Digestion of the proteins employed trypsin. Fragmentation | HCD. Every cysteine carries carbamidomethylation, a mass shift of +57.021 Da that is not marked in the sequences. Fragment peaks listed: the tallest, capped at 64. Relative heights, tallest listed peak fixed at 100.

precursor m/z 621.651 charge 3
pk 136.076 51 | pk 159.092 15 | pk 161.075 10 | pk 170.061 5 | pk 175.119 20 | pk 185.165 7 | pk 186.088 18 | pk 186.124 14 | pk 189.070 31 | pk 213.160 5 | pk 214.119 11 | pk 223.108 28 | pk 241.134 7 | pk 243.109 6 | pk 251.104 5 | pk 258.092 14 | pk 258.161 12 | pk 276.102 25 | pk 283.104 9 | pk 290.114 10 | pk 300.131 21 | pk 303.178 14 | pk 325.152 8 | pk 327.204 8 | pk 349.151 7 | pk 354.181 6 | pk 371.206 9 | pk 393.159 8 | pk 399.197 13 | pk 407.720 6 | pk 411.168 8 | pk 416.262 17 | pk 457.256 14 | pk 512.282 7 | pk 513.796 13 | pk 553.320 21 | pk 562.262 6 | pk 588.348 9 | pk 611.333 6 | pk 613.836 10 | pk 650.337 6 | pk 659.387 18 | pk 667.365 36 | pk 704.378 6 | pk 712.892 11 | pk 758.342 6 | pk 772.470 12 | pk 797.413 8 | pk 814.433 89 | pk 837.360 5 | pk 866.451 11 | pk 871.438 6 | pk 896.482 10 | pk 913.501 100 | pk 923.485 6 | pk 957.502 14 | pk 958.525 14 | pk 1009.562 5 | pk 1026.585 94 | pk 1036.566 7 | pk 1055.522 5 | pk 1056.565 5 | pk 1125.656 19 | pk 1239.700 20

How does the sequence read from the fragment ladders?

The 3+ precursor ion, m/z 621.651, has neutral mass 1861.931 Da.

y ladder from the C-terminus, baseline water + proton = 19.018:
y1 175.119: +156.101 = R
y2 303.178: +128.059 = Q
y3 416.262: +113.084 = L/I
y4 553.320: +137.058 = H
y5 667.365: +114.045 = N
y6 814.433: +147.068 = F
y7 913.501: +99.068 = V
y8 1026.585: +113.084 = L/I
y9 1125.656: +99.071 = V
y10 1239.700: +114.044 = N
Difference between MH+ and the last y ion: 623.24 = an unresolved gap

b ladder from the N-terminus, baseline proton = 1.007:
b2 189.070: +188.063 = possibly G + M, or S + T
b3 276.102: +87.032 = S
b? 837.360: +561.258 = an unresolved gap

Between the cleavages of b 276.102 and y 1239.700, by the precursor mass: 348.14 = an unresolved gap

So far the sequence reads <gap 188.063>S<gap 348.14>NVLVFNHLQR, with masses in place of the unread parts. L stands for leucine or isoleucine, which have the same mass.

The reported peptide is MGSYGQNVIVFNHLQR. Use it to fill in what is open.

Gap 188.063 -> MG (188.062)
Gap 348.14 -> YGQ (348.143)
Total: 1861.926 Da calculated, 1861.931 Da from the precursor.

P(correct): 99%
Annotated peaks: imm. Y at 136.076 | a2 at 161.075 | y1 at 175.119 | internal VI-CO at 185.165 | internal GQ at 186.088 | internal NV-CO at 186.124 | b2 at 189.070 | internal VI at 213.160 | internal NV at 214.119 | internal SY-CO at 223.108 | internal QN at 243.109 | internal SY at 251.104 | b3-H2O at 258.092 | b3 at 276.102 | internal GQN at 300.131 | y2 at 303.178 | internal NVI at 327.204 | internal YGQ at 349.151 | internal GQNV at 399.197 | y6++ at 407.720 | y3 at 416.262 | y7++ at 457.256 | y8++ at 513.796 | y4 at 553.320 | y5-NH3 at 650.337 | y5 at 667.365 | y12-NH3++ at 704.378 | y12++ at 712.892 | y6-NH3 at 797.413 | y6 at 814.433 | b8 at 837.360 | y15++ at 866.451 | y7-NH3 at 896.482 | y7 at 913.501 | y8-NH3 at 1009.562 | y8 at 1026.585 | y9 at 1125.656 | y10 at 1239.700